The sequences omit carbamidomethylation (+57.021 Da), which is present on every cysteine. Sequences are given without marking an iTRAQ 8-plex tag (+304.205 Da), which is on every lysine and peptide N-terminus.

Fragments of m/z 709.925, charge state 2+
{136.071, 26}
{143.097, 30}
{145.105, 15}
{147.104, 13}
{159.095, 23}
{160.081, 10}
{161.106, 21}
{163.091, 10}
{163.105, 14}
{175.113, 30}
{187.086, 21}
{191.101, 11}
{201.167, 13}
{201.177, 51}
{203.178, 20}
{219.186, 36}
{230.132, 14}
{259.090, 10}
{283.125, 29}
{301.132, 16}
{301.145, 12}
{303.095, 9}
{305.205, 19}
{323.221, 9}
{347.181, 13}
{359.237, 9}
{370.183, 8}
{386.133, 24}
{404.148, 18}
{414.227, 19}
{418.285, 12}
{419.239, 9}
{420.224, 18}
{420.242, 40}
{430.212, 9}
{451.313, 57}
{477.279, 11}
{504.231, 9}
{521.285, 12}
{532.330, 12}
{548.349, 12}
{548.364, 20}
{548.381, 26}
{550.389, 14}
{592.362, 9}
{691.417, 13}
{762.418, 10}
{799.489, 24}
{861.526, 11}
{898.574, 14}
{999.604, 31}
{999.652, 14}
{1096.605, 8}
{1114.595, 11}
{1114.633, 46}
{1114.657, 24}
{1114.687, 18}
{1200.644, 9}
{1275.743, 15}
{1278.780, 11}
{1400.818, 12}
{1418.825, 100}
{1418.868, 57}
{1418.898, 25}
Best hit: DTVAAVAQALR (confidence 0.90)
Monoisotopic mass: 1417.8196 Da; Intensity explained: 19%; Protein match: La protein (Ahy_B10g104983, A0A444X700); Position in protein: 73-83; Taxon: Arachis hypogaea
Fragment ions: 1418.825 -> precursor+ | 420.242 -> b1+ | 999.604 -> y10+ | 799.489 -> y8+ | 521.285 -> b2+ | 1114.595 -> b9-NH3+ | 762.418 -> b5+ | 592.362 -> a3+ | 359.237 -> y3+

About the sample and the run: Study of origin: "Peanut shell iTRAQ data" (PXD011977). Sample species: Arachis hypogaea. The sample: run type: fraction series; material: shell; extract: high-pH reversed-phase peptide fraction; itraq channels: mixed treatment conditions. Proteolysis was carried out with trypsin. Measurements were performed with TripleTOF 5600 as the instrument.